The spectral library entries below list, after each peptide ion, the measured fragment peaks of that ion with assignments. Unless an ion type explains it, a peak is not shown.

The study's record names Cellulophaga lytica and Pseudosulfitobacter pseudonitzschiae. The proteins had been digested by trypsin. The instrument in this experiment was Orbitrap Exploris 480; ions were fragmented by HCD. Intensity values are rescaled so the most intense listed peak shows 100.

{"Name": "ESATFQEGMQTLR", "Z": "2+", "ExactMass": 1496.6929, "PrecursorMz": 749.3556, "ms2": [[962.473, 100, "y8"], [834.415, 84, "y7"], [705.372, 76, "y6"], [1109.542, 64, "y9"], [1210.589, 33, "y10"], [371.157, 28, "b4-H2O"], [945.448, 23, "y8-NH3"], [270.109, 17, "b3-H2O"], [389.252, 16, "y3"], [517.311, 15, "y4"], [175.119, 14, "y1"], [120.081, 14, "immonium F"], [199.072, 14, "b2-H2O"], [518.225, 11, "b5-H2O"], [648.352, 10, "y5"], [221.128, 9, "internal-TF-CO"], [1281.629, 9, "y11"], [276.135, 9, "internal-FQ"], [944.465, 8, "y8-H2O"], [288.119, 8, "b3"], [217.082, 7, "b2"], [472.733, 7, "y8-H2O++"], [1092.515, 6, "y9-NH3"], [740.357, 6, "precursor-H2O++"], [249.124, 6, "internal-TF"], [288.204, 5, "y2"], [816.411, 5, "y7-H2O"], [101.071, 5, "immonium Q"]]}
Estimated confidence: 99%

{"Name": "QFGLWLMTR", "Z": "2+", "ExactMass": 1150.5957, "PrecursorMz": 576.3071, "ms2": [[706.371, 100, "y5"], [567.301, 96, "precursor-H2O++"], [876.478, 95, "y7"], [520.292, 65, "y4"], [407.208, 35, "y3"], [248.140, 25, "a2"], [159.092, 20, "immonium W"], [1023.546, 17, "y8"], [615.292, 15, "b5-NH3"], [819.459, 14, "y6"], [258.124, 12, "b2-H2O"], [175.119, 11, "y1"], [120.081, 11, "immonium F"], [429.216, 10, "b4-NH3"], [259.109, 9, "b2-NH3"], [276.166, 9, "y2"], [101.071, 9, "a1"], [333.156, 8, "b3"], [428.228, 6, "b4-H2O"], [345.175, 5, "y5-NH3++"], [316.129, 5, "b3-NH3"], [315.143, 5, "b3-H2O"], [300.172, 4, "internal-LW"], [272.176, 4, "internal-LW-CO"], [390.180, 4, "y3-NH3"]]}
Estimated confidence: 99%

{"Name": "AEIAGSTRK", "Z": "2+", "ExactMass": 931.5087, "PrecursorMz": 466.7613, "ms2": [[619.352, 100, "y6"], [548.316, 60, "y5"], [201.087, 50, "b2"], [732.437, 45, "y7"], [366.722, 30, "y7++"], [173.092, 23, "a2"], [129.102, 19, "y1-H2O"], [314.171, 16, "b3"], [310.179, 13, "y6++"], [147.113, 11, "y1"], [422.238, 11, "y8-H2O++"], [431.246, 9, "y8++"], [457.753, 5, "precursor-H2O++"], [185.130, 4, "internal-IA"], [130.087, 4, "y1-NH3"], [102.055, 4, "immonium E"], [157.134, 4, "internal-IA-CO"], [385.212, 4, "b4"], [602.329, 3, "y6-NH3"]]}
Estimated confidence: 99%